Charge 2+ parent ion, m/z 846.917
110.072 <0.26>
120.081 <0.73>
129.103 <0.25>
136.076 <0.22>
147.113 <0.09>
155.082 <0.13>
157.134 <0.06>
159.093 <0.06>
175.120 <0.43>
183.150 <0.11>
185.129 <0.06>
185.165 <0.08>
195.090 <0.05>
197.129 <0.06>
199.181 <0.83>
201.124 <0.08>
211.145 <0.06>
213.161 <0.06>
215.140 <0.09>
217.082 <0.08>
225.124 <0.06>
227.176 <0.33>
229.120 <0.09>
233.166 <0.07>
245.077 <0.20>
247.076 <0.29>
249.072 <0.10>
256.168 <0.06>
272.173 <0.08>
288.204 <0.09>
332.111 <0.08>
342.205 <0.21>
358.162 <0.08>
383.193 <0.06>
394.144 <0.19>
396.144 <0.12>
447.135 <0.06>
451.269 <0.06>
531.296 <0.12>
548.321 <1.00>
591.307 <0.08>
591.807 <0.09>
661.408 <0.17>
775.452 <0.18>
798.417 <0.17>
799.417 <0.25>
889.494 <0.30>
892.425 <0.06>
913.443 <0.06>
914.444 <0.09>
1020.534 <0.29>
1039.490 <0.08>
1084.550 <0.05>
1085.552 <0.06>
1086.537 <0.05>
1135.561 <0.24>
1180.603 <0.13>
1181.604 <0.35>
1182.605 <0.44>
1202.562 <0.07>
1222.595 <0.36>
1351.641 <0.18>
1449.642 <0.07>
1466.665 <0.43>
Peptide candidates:
1. LIDESDMNNLPYLR (very strong)
Mods: none | Molecular formula: C73H117N19O25S | Calculated mass: 1691.8189 Da | Bond coverage: 12 of 13 | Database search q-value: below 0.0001 | Order not fixed by the main ion series: none
Labelled peaks:
175.120 → y1
288.204 → y2
451.269 → y3
548.321 → y4
661.408 → y5
775.452 → y6
889.494 → y7
1020.534 → y8
1135.561 → y9
1222.595 → y10
1351.641 → y11
1466.665 → y12
227.176 → b2
342.205 → b3
531.296 → y4-NH3
1449.642 → y12-NH3
199.181 → a2
183.150 → internal LP-CO
201.124 → internal ID-CO
211.145 → internal LP
217.082 → internal ES
229.120 → internal ID
245.077 → internal DE
247.076 → internal DM
332.111 → internal DES
358.162 → internal IDE
447.135 → internal DESD
136.076 → imm(Y)

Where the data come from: Proteins were subjected to digestion with trypsin. Fragmentation technique: HCD.